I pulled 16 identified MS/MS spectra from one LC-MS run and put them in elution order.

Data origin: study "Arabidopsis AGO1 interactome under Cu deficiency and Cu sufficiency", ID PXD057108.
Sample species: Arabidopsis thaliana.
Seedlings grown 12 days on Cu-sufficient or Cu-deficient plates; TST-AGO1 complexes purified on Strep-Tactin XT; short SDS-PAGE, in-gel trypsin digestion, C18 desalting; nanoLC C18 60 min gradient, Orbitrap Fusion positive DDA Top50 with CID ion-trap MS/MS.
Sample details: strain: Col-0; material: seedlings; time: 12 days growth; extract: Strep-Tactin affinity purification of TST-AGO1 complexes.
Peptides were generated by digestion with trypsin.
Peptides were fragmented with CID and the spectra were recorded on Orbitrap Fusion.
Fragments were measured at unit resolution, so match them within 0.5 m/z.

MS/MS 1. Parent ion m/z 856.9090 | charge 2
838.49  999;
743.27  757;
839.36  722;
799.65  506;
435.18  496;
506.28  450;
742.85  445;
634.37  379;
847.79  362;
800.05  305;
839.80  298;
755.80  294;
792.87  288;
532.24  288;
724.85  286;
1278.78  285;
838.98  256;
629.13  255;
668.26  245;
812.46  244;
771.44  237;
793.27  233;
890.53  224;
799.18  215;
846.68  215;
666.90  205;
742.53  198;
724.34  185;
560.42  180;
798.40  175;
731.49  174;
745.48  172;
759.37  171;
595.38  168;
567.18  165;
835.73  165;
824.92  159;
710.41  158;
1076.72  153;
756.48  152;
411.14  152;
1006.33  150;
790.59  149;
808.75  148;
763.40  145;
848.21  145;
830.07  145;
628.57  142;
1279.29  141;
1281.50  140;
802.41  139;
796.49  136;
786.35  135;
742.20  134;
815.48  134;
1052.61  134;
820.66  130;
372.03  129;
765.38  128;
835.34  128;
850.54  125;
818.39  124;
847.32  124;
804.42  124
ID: TTSETTNQSEKAPYR
Posterior probability: 0.90
Runners-up: none close
Cleavages seen: 5 of 14
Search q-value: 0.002
Measured neutral mass: 1711.803 Da
Fragment ions: 435.18 y3 | 506.28 y4 | 634.37 y5 | 763.40 y6 | 850.54 y7 | 1278.78 b12 | 745.48 y6-H2O | 847.79 precursor-H2O 2+

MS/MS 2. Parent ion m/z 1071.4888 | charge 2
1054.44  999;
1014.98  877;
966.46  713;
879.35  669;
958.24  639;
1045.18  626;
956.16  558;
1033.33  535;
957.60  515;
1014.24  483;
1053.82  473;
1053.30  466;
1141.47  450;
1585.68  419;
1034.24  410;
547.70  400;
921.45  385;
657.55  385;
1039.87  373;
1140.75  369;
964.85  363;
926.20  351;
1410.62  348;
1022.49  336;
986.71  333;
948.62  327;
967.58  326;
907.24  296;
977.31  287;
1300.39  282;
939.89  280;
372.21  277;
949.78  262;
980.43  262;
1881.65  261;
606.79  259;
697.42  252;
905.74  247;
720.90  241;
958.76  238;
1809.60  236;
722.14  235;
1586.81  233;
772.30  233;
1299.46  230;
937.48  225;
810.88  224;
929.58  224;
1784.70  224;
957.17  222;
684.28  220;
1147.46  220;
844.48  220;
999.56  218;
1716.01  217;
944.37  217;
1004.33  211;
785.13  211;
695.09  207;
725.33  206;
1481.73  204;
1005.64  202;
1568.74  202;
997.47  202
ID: LGKEESAESASSSGTGTTEGEK
Posterior probability: 0.90
Runners-up: none close
Cleavages seen: 9 of 21
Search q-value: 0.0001
Measured neutral mass: 2140.963 Da
Fragment ions: 879.35 y9 | 966.46 y10 | 1053.82 y11 | 1140.75 y12 | 1585.68 y17 | 986.71 y20 2+ | 1014.98 y21 2+ | 844.48 b8 | 1809.60 b19 | 1481.73 y16-NH3 | 1568.74 y17-NH3 | 697.42 b7-H2O | 967.58 y10 isotope | 1586.81 y17 isotope

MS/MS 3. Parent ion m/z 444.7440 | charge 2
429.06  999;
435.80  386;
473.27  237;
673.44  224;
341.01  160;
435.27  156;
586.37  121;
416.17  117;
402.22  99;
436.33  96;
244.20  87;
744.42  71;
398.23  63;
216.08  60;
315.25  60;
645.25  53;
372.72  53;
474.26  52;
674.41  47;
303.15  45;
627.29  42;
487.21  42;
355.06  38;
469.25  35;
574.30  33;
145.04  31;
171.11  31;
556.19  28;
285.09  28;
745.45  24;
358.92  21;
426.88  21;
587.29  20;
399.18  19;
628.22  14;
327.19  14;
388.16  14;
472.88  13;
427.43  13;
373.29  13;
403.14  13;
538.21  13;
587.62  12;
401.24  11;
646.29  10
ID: SGASLASAPK
Posterior probability: 0.99
Runners-up: none close
Cleavages seen: 7 of 9
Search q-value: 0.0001
Measured neutral mass: 887.473 Da
Fragment ions: 244.20 y2 | 315.25 y3 | 402.22 y4 | 473.27 y5 | 586.37 y6 | 673.44 y7 | 744.42 y8 | 372.72 y8 2+ | 145.04 b2 | 216.08 b3 | 303.15 b4 | 416.17 b5 | 487.21 b6 | 574.30 b7 | 645.25 b8 | 285.09 b4-H2O | 398.23 b5-H2O | 469.25 b6-H2O | 556.19 b7-H2O | 627.29 b8-H2O | 435.80 precursor-H2O 2+ | 399.18 b5-H2O isotope | 403.14 y4 isotope | 474.26 y5 isotope | 587.29 y6 isotope | 628.22 b8-H2O isotope | 646.29 b8 isotope | 674.41 y7 isotope | 745.45 y8 isotope

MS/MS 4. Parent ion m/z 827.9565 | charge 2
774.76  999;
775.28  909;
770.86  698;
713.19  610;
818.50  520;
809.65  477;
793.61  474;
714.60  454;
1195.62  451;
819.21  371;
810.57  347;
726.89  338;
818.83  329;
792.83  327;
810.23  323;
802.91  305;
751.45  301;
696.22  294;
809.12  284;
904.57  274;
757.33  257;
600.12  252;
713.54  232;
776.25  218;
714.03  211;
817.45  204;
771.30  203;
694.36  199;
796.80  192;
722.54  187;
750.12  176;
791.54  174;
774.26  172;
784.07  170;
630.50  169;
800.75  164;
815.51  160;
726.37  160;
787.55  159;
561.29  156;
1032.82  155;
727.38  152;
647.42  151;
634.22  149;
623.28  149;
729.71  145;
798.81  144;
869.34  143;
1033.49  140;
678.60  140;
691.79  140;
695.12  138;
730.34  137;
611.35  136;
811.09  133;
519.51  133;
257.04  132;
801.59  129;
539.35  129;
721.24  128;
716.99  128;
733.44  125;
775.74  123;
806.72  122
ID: TTEKYKGGSSTLVVGK
Posterior probability: 0.90
Runners-up: none close
Cleavages seen: 3 of 15
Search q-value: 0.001
Measured neutral mass: 1653.898 Da
Fragment ions: 904.57 y10 | 1032.82 y11 | 1195.62 y12 | 623.28 b5 | 751.45 b6 | 733.44 b6-H2O | 791.54 b7-NH3 | 726.89 y14 2+ or b14 2+ | 818.50 precursor-H2O 2+

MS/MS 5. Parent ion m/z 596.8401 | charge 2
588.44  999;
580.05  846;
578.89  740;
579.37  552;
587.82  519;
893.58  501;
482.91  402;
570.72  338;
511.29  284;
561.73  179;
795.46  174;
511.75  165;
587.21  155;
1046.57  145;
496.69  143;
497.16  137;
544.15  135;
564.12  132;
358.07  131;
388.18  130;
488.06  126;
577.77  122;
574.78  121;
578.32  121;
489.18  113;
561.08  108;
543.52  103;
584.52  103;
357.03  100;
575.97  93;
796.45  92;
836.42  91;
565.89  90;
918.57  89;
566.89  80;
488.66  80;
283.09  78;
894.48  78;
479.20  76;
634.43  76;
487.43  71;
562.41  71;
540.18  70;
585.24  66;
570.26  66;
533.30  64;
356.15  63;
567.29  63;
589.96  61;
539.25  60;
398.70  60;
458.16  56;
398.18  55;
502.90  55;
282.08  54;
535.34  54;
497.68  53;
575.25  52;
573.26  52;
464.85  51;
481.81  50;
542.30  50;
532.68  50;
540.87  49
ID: GNKGTTFVLQK
Posterior probability: 0.99
Runners-up: none close
Cleavages seen: 9 of 10
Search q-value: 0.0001
Measured neutral mass: 1191.666 Da
Fragment ions: 388.18 y3 | 487.43 y4 | 634.43 y5 | 836.42 y7 | 893.58 y8 | 511.29 y9 2+ | 357.03 b4 | 458.16 b5 | 918.57 b9 | 1046.57 b10 | 282.08 b3-H2O | 283.09 b3-NH3 | 542.30 b6-NH3 | 587.82 precursor-H2O 2+ | 894.48 y8 isotope

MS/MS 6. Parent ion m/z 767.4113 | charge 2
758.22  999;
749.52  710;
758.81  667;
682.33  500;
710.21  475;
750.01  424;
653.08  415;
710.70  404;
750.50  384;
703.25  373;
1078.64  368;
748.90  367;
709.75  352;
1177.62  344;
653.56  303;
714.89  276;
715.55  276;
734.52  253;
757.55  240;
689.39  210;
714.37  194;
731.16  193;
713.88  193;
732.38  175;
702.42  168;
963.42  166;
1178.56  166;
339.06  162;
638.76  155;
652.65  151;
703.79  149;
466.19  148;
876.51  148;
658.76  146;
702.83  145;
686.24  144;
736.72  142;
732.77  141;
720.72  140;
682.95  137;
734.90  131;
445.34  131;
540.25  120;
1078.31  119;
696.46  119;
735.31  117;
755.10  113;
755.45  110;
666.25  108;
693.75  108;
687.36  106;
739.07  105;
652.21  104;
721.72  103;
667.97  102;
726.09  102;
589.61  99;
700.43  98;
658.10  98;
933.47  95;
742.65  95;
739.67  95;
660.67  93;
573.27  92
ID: AVSVVDSSSEKLGGAK
Posterior probability: 0.99
Runners-up: none close
Cleavages seen: 8 of 15
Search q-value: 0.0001
Measured neutral mass: 1532.808 Da
Fragment ions: 445.34 y5 | 573.27 y6 | 702.42 y7 | 876.51 y9 | 963.42 y10 | 1078.64 y11 | 1177.62 y12 | 589.61 y12 2+ | 682.33 y14 2+ | 758.22 precursor-H2O 2+ | 1178.56 y12 isotope

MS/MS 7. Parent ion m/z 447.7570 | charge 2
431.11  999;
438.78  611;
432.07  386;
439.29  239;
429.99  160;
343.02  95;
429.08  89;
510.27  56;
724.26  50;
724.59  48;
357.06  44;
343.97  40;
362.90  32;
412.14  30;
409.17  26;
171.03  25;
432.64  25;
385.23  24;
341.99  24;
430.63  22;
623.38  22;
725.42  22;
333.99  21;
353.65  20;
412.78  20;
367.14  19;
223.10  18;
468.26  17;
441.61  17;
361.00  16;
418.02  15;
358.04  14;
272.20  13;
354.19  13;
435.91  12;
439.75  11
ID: VATLTYAR
Posterior probability: 0.99
Runners-up: none close
Cleavages seen: 4 of 7
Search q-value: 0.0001
Measured neutral mass: 893.499 Da
Fragment ions: 409.17 y3 | 510.27 y4 | 623.38 y5 | 724.26 y6 | 362.90 y6 2+ | 171.03 b2 | 385.23 b4 | 438.78 precursor-H2O 2+

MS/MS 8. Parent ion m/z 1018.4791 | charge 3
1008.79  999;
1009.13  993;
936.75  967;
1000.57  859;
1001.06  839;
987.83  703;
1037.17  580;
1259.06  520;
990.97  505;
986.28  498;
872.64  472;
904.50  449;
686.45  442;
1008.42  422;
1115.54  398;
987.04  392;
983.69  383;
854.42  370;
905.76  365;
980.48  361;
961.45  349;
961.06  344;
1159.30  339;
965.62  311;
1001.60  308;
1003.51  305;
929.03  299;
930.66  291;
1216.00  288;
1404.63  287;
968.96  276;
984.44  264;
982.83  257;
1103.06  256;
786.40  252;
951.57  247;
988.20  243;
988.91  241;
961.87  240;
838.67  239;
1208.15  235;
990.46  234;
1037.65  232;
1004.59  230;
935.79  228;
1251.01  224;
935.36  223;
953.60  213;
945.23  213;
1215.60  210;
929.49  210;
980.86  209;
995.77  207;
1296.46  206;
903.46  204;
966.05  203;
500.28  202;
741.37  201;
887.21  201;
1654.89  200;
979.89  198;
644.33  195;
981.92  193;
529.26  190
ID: MNYGASLEDGKSGSIGGAATANNTPEEQRK
Posterior probability: 0.90
Runners-up: none close
Cleavages seen: 11 of 29
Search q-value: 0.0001
Measured neutral mass: 3052.415 Da
Fragment ions: 786.40 y6 | 887.21 y7 | 1115.54 y9 | 644.33 y11 2+ | 872.64 y17 2+ | 1008.79 y20 2+ | 1037.17 y21 2+ | 1159.30 y23 2+ | 1216.00 y24 2+ | 1259.06 y25 2+ | 1404.63 y28 2+ | 961.06 b21-H2O 2+

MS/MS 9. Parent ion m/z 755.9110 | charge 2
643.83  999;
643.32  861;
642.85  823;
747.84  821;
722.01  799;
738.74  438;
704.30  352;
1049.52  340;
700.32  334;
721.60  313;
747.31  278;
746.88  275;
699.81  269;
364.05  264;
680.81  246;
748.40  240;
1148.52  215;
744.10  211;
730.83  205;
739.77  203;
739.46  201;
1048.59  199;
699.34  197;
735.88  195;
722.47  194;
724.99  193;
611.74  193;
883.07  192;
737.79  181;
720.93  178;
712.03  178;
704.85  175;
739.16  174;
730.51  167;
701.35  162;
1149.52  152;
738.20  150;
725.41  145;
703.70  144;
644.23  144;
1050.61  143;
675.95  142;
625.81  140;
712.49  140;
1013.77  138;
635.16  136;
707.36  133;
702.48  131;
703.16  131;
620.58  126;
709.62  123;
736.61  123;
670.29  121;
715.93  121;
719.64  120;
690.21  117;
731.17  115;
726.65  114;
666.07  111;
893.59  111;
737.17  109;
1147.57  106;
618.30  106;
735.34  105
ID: LLHVSEVDIQETK
Posterior probability: 0.90
Runners-up: none close
Cleavages seen: 4 of 12
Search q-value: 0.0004
Measured neutral mass: 1509.807 Da
Fragment ions: 618.30 y5 | 1048.59 y9 | 1147.57 y10 | 643.32 y11 2+ | 364.05 b3 | 893.59 b8 | 746.88 precursor-H2O 2+ | 747.84 precursor-NH3 2+

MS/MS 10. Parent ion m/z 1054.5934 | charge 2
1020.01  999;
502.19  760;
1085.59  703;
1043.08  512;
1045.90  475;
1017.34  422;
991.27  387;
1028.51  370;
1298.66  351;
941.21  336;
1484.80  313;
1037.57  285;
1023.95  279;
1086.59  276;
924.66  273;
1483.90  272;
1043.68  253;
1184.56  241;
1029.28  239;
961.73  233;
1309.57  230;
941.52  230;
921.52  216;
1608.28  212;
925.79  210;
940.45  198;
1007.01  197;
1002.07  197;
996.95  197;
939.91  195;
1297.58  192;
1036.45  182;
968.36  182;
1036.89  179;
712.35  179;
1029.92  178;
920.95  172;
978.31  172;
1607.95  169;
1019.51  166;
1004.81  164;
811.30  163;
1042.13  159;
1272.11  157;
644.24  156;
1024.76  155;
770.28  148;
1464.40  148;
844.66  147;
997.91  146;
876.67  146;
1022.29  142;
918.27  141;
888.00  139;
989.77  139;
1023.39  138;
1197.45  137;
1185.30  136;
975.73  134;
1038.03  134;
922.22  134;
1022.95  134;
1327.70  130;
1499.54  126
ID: KVINAVSVIVGPKEGDTPER
Posterior probability: 0.90
Runners-up: none close
Cleavages seen: 8 of 19
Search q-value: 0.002
Measured neutral mass: 2107.172 Da
Fragment ions: 502.19 y4 | 1028.51 y9 | 1085.59 y10 | 1184.56 y11 | 1297.58 y12 | 1483.90 y14 | 941.21 y18 2+ | 712.35 b7 | 924.66 b9 | 1045.90 precursor-H2O 2+ | 1086.59 y10 isotope | 1484.80 y14 isotope

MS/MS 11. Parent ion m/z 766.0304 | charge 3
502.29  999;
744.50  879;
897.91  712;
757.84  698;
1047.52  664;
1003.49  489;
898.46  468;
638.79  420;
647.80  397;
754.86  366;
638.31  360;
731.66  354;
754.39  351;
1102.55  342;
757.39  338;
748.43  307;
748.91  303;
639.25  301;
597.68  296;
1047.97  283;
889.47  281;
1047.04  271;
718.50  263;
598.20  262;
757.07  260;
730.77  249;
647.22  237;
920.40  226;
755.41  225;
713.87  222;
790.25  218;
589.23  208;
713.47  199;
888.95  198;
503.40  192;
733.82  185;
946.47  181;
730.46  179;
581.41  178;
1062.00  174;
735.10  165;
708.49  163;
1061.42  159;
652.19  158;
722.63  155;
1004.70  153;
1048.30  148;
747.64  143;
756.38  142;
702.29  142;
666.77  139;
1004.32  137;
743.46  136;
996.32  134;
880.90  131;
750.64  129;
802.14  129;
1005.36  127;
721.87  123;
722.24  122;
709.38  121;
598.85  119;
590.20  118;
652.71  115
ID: DGSHLANGSANGLVGNNSEPVMR
Posterior probability: 0.90
Runners-up: none close
Cleavages seen: 7 of 22
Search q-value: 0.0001
Measured neutral mass: 2295.069 Da
Fragment ions: 502.29 y4 | 718.50 y6 | 1003.49 y9 | 1102.55 y10 | 581.41 b6 | 647.80 b14 2+ | 897.91 b19 2+ | 996.32 b21 2+ | 1061.42 b22 2+ | 946.47 y8 or b20 2+ | 503.40 y4 isotope | 1004.32 y9 isotope

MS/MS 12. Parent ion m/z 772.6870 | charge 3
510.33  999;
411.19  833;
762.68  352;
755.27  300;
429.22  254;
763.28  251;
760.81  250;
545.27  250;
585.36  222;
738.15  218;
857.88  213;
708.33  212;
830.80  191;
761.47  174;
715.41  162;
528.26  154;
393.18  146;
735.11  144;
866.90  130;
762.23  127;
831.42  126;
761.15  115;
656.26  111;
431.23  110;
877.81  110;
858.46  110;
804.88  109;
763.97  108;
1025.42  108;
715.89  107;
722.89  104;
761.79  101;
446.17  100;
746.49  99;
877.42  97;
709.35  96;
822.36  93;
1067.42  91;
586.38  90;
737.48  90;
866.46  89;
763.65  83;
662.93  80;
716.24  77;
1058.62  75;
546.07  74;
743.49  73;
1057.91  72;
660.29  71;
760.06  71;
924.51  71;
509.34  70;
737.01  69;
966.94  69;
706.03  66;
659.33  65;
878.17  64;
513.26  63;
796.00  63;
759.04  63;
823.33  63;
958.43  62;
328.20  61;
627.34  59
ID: ALAESLASENSSMTDTYNQQR
Posterior probability: 0.90
Runners-up: none close
Cleavages seen: 9 of 20
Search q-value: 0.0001
Measured neutral mass: 2315.039 Da
Fragment ions: 431.23 y3 | 545.27 y4 | 708.33 y5 | 924.51 y7 | 1025.42 y8 | 513.26 y8 2+ | 722.89 y12 2+ | 830.80 y14 2+ | 866.46 y15 2+ | 585.36 b6 | 656.26 b7 | 743.49 b8 | 804.88 b16 2+ | 796.00 b16-H2O 2+ | 877.42 b17-H2O 2+ | 715.41 a8 | 528.26 y4-NH3 or b11-H2O 2+ | 546.07 y4 isotope | 586.38 b6 isotope | 709.35 y5 isotope

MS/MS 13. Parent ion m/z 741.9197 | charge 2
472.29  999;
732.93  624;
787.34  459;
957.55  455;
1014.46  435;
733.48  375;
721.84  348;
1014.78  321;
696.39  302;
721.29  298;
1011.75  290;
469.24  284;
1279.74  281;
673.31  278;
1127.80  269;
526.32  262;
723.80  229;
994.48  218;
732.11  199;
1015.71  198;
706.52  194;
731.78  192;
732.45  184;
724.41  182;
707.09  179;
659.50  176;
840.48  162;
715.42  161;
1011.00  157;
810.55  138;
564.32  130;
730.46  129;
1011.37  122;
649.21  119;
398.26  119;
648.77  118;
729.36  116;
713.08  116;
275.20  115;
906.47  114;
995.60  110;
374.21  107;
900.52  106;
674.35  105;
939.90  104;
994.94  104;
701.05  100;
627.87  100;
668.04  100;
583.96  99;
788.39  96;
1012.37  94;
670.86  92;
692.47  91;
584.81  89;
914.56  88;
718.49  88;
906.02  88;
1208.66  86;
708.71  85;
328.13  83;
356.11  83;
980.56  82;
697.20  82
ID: AAAAALGGLNGLEVAGK
Posterior probability: 0.99
Runners-up: none close
Cleavages seen: 12 of 16
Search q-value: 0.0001
Measured neutral mass: 1481.825 Da
Fragment ions: 275.20 y3 | 374.21 y4 | 673.31 y7 | 787.34 y8 | 900.52 y9 | 957.55 y10 | 1014.46 y11 | 1127.80 y12 | 564.32 y12 2+ | 670.86 y15 2+ | 706.52 y16 2+ | 356.11 b5 | 469.24 b6 | 526.32 b7 | 696.39 b9 | 810.55 b10 | 980.56 b12 | 1208.66 b14 | 1279.74 b15 | 328.13 a5 | 732.93 precursor-H2O 2+ | 674.35 y7 isotope | 697.20 b9 isotope | 788.39 y8 isotope

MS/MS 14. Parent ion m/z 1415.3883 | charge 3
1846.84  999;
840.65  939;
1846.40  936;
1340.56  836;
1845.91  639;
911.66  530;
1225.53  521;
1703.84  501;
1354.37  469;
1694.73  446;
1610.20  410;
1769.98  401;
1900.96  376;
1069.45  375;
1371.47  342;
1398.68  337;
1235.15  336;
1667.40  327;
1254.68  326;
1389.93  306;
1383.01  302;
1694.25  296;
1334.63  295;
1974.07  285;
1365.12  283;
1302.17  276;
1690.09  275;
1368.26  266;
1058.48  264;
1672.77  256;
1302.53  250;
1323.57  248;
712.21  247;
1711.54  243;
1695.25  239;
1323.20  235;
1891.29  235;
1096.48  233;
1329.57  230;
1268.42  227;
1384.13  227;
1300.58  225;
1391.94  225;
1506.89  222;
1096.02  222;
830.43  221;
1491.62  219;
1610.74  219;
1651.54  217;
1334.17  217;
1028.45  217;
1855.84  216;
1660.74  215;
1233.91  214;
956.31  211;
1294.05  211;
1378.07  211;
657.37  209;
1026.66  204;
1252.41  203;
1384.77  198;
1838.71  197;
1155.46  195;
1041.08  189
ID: LLSLQPTSADVVYKEVNDSELSSPSSDNLEDAPPSISLVK
Posterior probability: 0.90
Runners-up: none close
Cleavages seen: 4 of 39
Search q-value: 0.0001
Measured neutral mass: 4243.143 Da
Fragment ions: 1383.01 y13 | 1028.45 y20 2+ | 1300.58 y25 2+ | 1378.07 y39 3+ | 840.65 y8 or b8 | 911.66 y9 or b9 | 1026.66 y10 or b10 | 1365.12 y26 2+ or b26-H2O 2+ | 1610.20 y30 2+ or b30 2+ | 1667.40 y31 2+ or b31 2+ | 1384.13 y13 isotope

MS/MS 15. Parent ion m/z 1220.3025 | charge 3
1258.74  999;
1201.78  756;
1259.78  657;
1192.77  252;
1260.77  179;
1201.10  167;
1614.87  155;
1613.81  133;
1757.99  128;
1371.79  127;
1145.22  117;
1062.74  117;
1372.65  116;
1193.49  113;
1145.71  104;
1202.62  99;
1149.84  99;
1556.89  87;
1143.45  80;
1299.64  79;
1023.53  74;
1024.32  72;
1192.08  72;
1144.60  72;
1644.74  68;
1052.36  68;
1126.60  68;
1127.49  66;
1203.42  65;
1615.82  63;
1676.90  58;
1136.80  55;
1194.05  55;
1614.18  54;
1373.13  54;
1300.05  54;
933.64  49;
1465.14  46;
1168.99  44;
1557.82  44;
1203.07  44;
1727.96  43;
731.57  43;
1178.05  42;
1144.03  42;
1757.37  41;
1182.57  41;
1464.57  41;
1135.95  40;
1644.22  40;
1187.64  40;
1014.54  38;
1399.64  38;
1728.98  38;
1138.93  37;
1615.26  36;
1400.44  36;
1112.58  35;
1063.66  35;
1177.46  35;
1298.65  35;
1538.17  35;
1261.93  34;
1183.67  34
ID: EKDIVKEGQVLC[Carbamidomethyl]YIEQLGGQIPVESDVSGEIVK
Posterior probability: 0.90
Runners-up: none close
Cleavages seen: 8 of 32
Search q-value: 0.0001
Measured neutral mass: 3657.886 Da
Fragment ions: 731.57 y7 | 933.64 y9 | 1062.74 y10 | 1258.74 y12 | 1371.79 y13 | 1556.89 y15 | 1613.81 y16 | 1126.60 b10 | 1023.53 b17 2+ | 1201.10 b21 2+ | 1063.66 y10 isotope | 1259.78 y12 isotope | 1372.65 y13 isotope

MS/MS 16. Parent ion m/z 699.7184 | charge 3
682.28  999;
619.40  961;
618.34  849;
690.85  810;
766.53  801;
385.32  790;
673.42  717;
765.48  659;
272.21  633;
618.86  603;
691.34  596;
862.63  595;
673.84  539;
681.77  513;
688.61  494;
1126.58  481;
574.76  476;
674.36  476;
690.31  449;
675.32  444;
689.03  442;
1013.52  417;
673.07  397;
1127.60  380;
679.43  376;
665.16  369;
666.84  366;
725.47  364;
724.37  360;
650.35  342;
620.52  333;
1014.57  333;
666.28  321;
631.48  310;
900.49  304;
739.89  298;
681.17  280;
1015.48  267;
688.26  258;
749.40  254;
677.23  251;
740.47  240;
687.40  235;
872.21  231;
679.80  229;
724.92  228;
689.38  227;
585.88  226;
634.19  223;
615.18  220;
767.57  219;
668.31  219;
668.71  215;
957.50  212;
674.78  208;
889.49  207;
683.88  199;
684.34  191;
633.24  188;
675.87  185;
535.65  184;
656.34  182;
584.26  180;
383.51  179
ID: ALPDGPVVISPDGLFPSLFR
Posterior probability: 0.90
Runners-up: none close
Cleavages seen: 8 of 19
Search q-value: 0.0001
Measured neutral mass: 2096.133 Da
Fragment ions: 619.40 y5 | 766.53 y6 | 574.76 y10 2+ | 618.34 y11 2+ | 724.37 y13 2+ | 957.50 y18 2+ | 1013.52 y19 2+ | 650.35 b7 | 749.40 b8 | 862.63 b9 | 666.84 b14 2+ | 739.89 b15 2+ | 620.52 y5 isotope | 767.57 y6 isotope